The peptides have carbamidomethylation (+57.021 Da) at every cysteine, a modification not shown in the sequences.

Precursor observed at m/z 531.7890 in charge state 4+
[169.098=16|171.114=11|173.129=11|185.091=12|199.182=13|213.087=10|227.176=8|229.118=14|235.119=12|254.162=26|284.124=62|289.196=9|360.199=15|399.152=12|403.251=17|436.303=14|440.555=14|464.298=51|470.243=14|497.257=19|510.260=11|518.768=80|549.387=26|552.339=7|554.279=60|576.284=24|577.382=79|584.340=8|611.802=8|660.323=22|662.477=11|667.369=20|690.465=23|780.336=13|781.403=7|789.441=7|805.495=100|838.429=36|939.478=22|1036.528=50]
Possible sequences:
1. PRPIILDPADPTGNLGHNAR, very high, 99%
PTMs: none
Monoisotopic mass: 2123.1236 Da
Error: +1.6 ppm
Explained intensity: 94%
Source protein: 2'-5'-oligoadenylate synthase 3 (OAS3, Q9Y6K5)
Protein positions: 1034-1053
Protein's organism: Homo sapiens
Peak assignments:
y3 360.199
y4 497.257
y5 554.279
y6 667.369
y7 781.403
y8 838.429
y9 939.478
y9²⁺ 470.243
y10 1036.528
y10²⁺ 518.768
y11²⁺ 576.284
y12²⁺ 611.802
y13²⁺ 660.323
y13³⁺ 440.555
b2 254.162
b4 464.298
b5 577.382
b5²⁺ 289.196
b6 690.465
b7 805.495
b7²⁺ 403.251
y10-NH3²⁺ 510.260
a4 436.303
a5 549.387
internal PA 169.098
internal LG 171.114
internal DP-CO 185.091
internal II-CO 199.182
internal DP 213.087
internal II 227.176
internal LD 229.118
internal DPA 284.124
internal DPAD 399.152
internal PIILD 552.339

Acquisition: Sample: Homo sapiens. The sample: material: high-grade serous ovarian tumour tissue; clinical group: high-grade serous ovarian cancer. Peptides were generated by digestion with trypsin. MS/MS fragmentation: HCD.